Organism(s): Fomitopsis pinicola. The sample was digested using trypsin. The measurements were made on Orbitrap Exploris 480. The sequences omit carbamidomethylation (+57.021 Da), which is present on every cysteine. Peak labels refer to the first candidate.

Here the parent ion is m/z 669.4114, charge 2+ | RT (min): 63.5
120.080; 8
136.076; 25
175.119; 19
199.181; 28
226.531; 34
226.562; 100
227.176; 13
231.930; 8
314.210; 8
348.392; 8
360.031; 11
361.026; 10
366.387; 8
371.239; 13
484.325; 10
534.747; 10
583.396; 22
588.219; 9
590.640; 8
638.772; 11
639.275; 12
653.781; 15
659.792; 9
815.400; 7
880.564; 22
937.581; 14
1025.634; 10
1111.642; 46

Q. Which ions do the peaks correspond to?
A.
  175.119 y1
  199.181 a2
  227.176 b2
  314.210 b3
  371.239 y3
  484.325 y4
  583.396 y5
  880.564 y8
  937.581 y9
  1111.642 y11

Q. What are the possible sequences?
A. ILSSGPTVVLPVR (99%)

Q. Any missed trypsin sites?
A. Missed sites: 0.

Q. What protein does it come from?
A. Uncharacterized protein (FOMPIDRAFT_1032070, S8E1G0, Fomitopsis schrenkii), residues 90 to 102.

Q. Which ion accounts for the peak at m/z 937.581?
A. That's y9 at m/z 937.581, in other words the last 9 residues (GPTVVLPVR), charge 1+.